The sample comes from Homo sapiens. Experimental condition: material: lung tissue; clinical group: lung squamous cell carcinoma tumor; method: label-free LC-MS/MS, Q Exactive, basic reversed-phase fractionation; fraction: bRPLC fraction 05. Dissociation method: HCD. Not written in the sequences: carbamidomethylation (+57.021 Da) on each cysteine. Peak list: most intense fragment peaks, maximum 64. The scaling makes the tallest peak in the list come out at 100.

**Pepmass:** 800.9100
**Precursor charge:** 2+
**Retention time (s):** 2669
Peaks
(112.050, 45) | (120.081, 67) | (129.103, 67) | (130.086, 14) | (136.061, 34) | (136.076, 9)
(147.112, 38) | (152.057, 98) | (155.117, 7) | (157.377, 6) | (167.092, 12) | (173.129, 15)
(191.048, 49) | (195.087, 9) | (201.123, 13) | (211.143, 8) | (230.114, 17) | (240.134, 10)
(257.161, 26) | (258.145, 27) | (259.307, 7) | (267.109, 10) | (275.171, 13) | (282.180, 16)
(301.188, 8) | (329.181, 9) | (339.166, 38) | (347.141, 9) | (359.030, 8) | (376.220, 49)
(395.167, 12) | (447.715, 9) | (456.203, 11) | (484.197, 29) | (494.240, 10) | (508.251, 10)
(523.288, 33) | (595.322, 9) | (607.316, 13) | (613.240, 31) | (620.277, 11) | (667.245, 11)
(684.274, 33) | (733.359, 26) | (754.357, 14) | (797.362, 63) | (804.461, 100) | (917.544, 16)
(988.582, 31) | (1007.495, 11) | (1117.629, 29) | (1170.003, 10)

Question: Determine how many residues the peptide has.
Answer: Length: 14 residues.

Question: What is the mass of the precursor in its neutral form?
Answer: First m/z − 1.00728, then × 2: 1599.805 Da.

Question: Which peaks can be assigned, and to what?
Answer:
147.11  y1
275.17  y2
376.22  y3
523.29  y4
804.46  y7
917.54  y8
988.58  y9
1117.63  y10
191.05  b1
347.14  b3
484.20  b4
613.24  b5
684.27  b6
797.36  b7
447.72  b8^2
1007.50  b9
129.10  y1-H2O
130.09  y1-NH3
257.16  y2-H2O
258.15  y2-NH3
620.28  b6-CH4SO
733.36  b7-CH4SO
456.20  a4
167.09  int GH-CO
195.09  int GH
211.14  int LP
230.11  int TQ
267.11  int HE
282.18  int ALP
395.17  int GHEA
120.08  immonium F

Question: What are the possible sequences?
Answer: [Carbamyl]-M[Oxidation]VGHEALPLAFTQK - 0.99

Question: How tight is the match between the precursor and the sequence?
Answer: A theoretical m/z of 800.9112 puts the error at -1.5 ppm.

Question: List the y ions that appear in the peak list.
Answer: y1, y2, y3, y4, y7, y8, y9 and y10.

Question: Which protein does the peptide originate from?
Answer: Immunoglobulin alpha-2 heavy chain (P0DOX2), residues 416 to 429 (shared; other genes: 2).